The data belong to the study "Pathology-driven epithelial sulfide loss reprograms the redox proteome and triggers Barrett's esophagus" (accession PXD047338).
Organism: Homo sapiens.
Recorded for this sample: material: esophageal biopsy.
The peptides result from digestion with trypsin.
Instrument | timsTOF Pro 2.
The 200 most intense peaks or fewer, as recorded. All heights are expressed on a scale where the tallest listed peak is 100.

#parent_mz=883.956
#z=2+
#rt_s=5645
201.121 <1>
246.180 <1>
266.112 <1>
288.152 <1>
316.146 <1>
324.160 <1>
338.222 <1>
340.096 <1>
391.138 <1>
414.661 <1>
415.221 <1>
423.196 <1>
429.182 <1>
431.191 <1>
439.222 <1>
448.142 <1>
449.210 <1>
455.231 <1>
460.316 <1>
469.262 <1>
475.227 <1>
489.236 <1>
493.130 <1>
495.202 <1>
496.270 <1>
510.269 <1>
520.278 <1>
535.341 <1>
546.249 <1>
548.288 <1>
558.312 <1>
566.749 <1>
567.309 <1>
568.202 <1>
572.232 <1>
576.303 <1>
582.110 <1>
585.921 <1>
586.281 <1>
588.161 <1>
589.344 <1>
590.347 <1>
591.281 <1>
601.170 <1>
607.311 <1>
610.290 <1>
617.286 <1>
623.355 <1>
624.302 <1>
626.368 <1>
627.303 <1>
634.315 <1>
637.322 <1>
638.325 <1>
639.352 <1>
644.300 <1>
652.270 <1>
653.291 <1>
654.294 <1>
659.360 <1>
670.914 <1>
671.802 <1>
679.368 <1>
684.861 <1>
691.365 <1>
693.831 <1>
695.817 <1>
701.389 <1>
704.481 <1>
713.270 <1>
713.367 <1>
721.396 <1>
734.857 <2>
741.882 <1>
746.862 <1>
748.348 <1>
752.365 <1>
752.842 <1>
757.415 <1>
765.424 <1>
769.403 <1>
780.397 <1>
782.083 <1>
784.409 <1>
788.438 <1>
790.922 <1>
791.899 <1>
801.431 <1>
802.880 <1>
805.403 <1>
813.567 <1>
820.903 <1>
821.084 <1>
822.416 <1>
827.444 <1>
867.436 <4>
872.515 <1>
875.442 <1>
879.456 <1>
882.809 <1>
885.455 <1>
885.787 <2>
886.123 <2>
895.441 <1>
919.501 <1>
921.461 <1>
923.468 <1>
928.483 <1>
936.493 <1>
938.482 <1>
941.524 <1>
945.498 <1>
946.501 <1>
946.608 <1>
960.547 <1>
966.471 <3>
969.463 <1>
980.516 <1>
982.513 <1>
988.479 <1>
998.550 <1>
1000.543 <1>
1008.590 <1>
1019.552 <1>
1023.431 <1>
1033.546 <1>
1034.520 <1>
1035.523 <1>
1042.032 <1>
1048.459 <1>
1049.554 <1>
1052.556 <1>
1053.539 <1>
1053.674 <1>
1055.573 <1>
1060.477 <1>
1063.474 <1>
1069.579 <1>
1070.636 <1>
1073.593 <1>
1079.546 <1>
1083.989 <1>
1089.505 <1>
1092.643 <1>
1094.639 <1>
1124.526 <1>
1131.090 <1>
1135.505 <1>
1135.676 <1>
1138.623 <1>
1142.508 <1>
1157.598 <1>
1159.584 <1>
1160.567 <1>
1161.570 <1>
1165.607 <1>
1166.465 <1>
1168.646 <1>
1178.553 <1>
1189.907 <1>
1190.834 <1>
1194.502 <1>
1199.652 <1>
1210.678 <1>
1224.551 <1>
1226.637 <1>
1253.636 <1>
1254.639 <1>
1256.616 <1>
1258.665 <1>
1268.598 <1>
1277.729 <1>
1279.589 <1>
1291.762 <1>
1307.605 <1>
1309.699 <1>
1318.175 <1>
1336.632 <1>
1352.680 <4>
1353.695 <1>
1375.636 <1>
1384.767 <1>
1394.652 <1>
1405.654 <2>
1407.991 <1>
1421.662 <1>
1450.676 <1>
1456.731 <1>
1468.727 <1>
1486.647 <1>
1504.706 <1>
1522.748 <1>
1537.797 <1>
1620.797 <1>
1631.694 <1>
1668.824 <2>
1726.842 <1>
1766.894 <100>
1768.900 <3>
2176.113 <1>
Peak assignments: 246.180: y2 | 460.316: y4 | 801.431: y7 | 1019.552: y9 | 510.269: y9++ | 1253.636: y11 | 627.303: y11++ | 1352.680: y12 | 415.221: b4 | 895.441: b8 | 966.471: b9 | 1178.553: b11 | 1307.605: b12 | 1620.797: b15 | 784.409: y7-NH3 | 1450.676: y13-NH3 | 496.270: b5-H2O | 439.222: b8-H2O++ | 475.227: b9-NH3++ | 1504.706: b14-NH3 | 752.365: b14-H2O++ | 752.842: b14-NH3++ | 867.436: a8 | 938.482: a9 | 875.442: precursor-NH3++ | 1766.894: precursor | 1254.639: y11 13C | 1353.695: y12 13C
Ranking: {"VSLDVN(-17.03)HFAPDELTVK": "speculative"}
Neutral mass: 1765.897 Da